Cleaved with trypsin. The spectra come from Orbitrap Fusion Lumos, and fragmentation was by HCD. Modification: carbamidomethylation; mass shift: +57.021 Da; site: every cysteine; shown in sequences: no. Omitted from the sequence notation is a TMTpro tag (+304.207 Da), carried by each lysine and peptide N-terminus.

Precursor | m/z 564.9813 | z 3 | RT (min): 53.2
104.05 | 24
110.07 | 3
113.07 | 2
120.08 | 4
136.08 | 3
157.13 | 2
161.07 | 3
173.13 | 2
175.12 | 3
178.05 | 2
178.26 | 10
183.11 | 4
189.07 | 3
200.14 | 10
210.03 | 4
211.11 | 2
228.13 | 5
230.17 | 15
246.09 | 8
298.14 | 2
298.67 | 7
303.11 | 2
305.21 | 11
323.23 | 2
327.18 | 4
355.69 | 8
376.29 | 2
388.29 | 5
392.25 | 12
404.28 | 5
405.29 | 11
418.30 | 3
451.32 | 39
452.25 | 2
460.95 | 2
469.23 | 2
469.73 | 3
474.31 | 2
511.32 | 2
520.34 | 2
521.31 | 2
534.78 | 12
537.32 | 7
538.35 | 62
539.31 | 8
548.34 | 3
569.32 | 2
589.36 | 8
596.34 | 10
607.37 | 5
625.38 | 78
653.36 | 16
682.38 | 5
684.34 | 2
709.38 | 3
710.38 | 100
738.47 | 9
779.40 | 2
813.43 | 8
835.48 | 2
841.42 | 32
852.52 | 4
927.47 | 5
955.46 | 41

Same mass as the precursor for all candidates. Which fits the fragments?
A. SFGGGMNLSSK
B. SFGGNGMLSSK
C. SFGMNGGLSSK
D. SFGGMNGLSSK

The answer is A. Matched b and y ions by option: 12 for A, 9 for B, 10 for C and 9 for D.

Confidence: 99%
Explained peaks: {"451.32": "y1", "538.35": "y2", "625.38": "y3", "738.47": "y4", "852.52": "y5", "392.25": "b1", "539.31": "b2", "596.34": "b3", "653.36": "b4", "710.38": "b5", "841.42": "b6", "955.46": "b7", "520.34": "y2-H2O", "607.37": "y3-H2O", "835.48": "y5-NH3", "521.31": "b2-H2O", "511.32": "a2", "682.38": "a5", "927.47": "a7", "161.07": "int(GM-CO)", "189.07": "int(GM)", "200.14": "int(NL-CO)", "228.13": "int(NL)", "246.09": "int(MN)", "303.11": "int(GMN)", "104.05": "immonium M", "120.08": "immonium F", "305.21": "intact tag"}